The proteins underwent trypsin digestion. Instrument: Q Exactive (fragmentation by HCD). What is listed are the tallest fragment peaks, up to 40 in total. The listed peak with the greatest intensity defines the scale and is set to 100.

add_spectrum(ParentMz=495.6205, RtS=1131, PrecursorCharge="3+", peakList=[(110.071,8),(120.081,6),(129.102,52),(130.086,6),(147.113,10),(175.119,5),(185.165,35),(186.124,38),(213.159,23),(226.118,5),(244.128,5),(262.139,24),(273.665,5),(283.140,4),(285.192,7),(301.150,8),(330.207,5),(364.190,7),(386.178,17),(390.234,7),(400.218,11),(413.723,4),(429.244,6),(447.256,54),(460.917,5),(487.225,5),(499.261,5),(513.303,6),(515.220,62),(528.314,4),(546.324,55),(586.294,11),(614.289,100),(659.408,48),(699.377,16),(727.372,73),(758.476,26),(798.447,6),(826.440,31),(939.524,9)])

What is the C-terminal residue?
Lysine (K)

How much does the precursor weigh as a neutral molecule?
First m/z − 1.00728, then × 3: 1483.840 Da.

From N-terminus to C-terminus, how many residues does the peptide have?
13 amino acid residues.

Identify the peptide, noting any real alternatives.
* RNDEVIVLVGKDK (confidence 99%)

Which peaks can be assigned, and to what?
614.289: b5 | 727.372: b6 | 515.220: b4 | 546.324: y5 | 447.256: y4 | 129.102: y1-H2O | 659.408: y6 | 186.124: int(GK) | 185.165: int(VI-CO) | 826.440: b7 | 758.476: y7 | 262.139: y2 | 213.159: int(VI) | 386.178: b3 | 699.377: a6 | 586.294: a5 | 400.218: int(VGKD) | 147.113: y1 | 939.524: b8 | 301.150: int(GKD) | 364.190: b6(2+) | 285.192: int(VGK) | 390.234: y3 | 798.447: a7 | 130.086: y1-NH3 | 429.244: y4-H2O | 330.207: y6(2+) | 244.128: y2-H2O | 487.225: a4 | 273.665: y5(2+) | 528.314: y5-H2O | 413.723: b7(2+)

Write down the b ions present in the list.
b3, b4, b5, b6, b7 and b8.

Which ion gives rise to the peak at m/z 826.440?
m/z 826.440 is b7: the first 7 residues (RNDEVIV), charge 1+.

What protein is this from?
Large ribosomal subunit protein uL24 (rplX, B6EPT6), residues 7 to 19.

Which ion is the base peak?
The m/z 614.289 peak is b5, meaning the first 5 residues (RNDEV), charge 1+.